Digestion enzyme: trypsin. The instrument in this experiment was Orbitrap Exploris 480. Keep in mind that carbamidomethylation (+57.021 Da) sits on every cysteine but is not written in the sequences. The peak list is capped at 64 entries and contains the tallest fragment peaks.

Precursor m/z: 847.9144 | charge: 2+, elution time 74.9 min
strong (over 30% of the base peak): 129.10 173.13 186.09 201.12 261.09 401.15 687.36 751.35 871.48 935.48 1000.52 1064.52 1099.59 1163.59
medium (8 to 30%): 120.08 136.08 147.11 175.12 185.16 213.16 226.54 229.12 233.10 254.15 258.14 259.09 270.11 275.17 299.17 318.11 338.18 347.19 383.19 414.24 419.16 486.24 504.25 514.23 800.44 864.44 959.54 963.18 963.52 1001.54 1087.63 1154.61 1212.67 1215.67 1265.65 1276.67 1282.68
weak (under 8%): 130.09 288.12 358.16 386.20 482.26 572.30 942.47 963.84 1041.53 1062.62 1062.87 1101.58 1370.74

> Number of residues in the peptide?
15 residues.

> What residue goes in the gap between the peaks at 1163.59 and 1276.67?
Delta = 113.08; match: leucine or isoleucine (L/I) (residue mass 113.08).

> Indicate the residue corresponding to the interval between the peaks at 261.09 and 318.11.
Difference 57.02, in line with glycine (G) (residue mass 57.02).

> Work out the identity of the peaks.
imm. F (120.08), y(1) (175.12), a(2) (233.10), b(2) (261.09), internal EGT-H2O (270.11), internal EGT (288.12), b(3) (318.11), b(4)-H2O (401.15), b(4) (419.16), b(5)-H2O (514.23), y(6)-CH4SO (687.36), y(6) (751.35), y(7)-CH4SO (800.44), y(7) (864.44), y(8)-CH4SO (871.48), y(8) (935.48), y(9)-CH4SO (1000.52), b(10) (1041.53), y(9) (1064.52), y(10)-CH4SO (1099.59), y(10) (1163.59), y(11)-CH4SO (1212.67), y(11) (1276.67), y(13)-CH4SO (1370.74)

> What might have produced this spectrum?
{"MEGTIVEALPNAM[Oxidation]FR": "99%"}

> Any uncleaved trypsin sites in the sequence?
Zero missed sites.

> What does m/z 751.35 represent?
The annotation at m/z 751.35 is y(6), which stands for the last 6 residues (PNAMFR), charge 1+.